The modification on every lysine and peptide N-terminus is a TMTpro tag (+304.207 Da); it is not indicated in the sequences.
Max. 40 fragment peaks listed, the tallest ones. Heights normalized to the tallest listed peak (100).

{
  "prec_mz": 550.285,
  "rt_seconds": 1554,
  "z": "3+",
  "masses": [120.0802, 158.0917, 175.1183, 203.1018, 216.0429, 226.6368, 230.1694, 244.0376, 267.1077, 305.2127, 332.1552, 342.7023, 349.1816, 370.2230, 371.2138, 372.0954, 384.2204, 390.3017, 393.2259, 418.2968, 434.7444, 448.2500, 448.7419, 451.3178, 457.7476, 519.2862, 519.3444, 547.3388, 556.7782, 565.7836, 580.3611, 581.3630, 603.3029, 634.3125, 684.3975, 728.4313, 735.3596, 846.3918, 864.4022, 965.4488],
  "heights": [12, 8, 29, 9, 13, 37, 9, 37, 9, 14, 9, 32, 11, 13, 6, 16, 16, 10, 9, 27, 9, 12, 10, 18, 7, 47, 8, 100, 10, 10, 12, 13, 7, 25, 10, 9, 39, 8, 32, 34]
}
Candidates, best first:
1. IEHTETDAVSSR (confidence 99%)
Modified residues: only the fixed ones
Molecular formula: C62[13C]7H114N18[15N]2O26
Intensity explained: 70%
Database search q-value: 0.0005
Taxon: Mus musculus
Order taken from the database: none
Assigned peaks:
  175.1183 y1+
  349.1816 y3+
  448.2500 y4+
  519.2862 y5+
  634.3125 y6+
  735.3596 y7+
  864.4022 y8+
  965.4488 y9+
  418.2968 b1+
  547.3388 b2+
  684.3975 b3+
  342.7023 b3++
  393.2259 b4++
  457.7476 b5++
  565.7836 b7++
  158.0917 y1-NH3+
  332.1552 y3-NH3+
  846.3918 y8-H2O+
  384.2204 b4-H2O++
  448.7419 b5-H2O++
  556.7782 b7-H2O++
  390.3017 a1+
  519.3444 a2+
  267.1077 int. EH
  305.2127 intact tag

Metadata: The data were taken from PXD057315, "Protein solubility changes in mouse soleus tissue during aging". The sample material stems from Mus musculus. Recorded for this sample: run type: fraction series; material: soleus muscle; fraction: 30. For digestion, trypsin was used. The instrument in this experiment was Orbitrap Exploris 480; ions were fragmented by HCD.